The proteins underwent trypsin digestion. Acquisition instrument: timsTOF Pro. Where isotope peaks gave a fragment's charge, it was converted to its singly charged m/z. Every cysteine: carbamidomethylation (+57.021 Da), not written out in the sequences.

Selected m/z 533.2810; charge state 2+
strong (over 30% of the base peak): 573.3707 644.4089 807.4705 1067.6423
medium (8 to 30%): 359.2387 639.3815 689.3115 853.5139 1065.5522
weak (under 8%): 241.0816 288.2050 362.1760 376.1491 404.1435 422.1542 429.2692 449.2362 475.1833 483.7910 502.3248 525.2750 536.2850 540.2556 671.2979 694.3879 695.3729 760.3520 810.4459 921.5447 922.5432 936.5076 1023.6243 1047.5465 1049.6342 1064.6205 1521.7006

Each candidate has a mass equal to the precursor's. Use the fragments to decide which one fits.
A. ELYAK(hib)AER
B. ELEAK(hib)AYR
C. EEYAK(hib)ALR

Answer: C (EEYAK(hib)ALR). Matched b and y ions stand at 1 for A, 2 for B and 7 for C.

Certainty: very likely, 90%
Fragment assignments:
b2-H2O	241.0816
y2	288.2050
y3	359.2387
b3-H2O	404.1435
b3	422.1542
internal YAK(hib)	449.2362
b4-H2O	475.1833
y4	573.3707
y5	644.4089
b5-H2O	689.3115
b6-H2O	760.3520
y6	807.4705
y7	936.5076
parent	1065.5522